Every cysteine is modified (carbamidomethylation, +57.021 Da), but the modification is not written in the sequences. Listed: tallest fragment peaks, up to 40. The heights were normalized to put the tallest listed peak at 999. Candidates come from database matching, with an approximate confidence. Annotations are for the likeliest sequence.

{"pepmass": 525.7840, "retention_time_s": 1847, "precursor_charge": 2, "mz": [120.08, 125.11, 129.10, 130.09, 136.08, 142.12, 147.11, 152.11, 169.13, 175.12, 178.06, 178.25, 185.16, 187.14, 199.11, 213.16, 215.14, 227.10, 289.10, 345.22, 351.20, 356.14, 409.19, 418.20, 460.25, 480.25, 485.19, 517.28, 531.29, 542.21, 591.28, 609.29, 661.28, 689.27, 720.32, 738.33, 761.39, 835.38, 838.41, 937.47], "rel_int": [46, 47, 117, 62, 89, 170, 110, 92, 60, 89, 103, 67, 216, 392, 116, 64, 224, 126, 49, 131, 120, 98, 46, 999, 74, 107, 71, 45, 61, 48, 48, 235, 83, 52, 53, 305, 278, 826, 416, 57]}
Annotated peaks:
136.08  imm. Y
175.12  y1
185.16  a2
213.16  b2
345.22  y3
460.25  y4
531.29  y5
838.41  y8
937.47  y9
Call: LVGSYADAVR
Estimated confidence: 0.99
Chemical formula: C46H75N13O15
Observed mass: 1049.553 Da
Stretches of unproven order: G3-Y5, A8-V9
Probably mixed in: LTPEEEGFK (2+, m/z 525.26): y1 147.11, b2 215.14, y3 351.20, y4 480.25, y5 609.29, y6 738.33, y7 835.38

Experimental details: The biological source of the sample is Moorella thermoacetica ATCC 39073. Experimental condition: strain: ATCC 39073. The enzyme used for digestion was trypsin. Instrument: Orbitrap Fusion Lumos, HCD.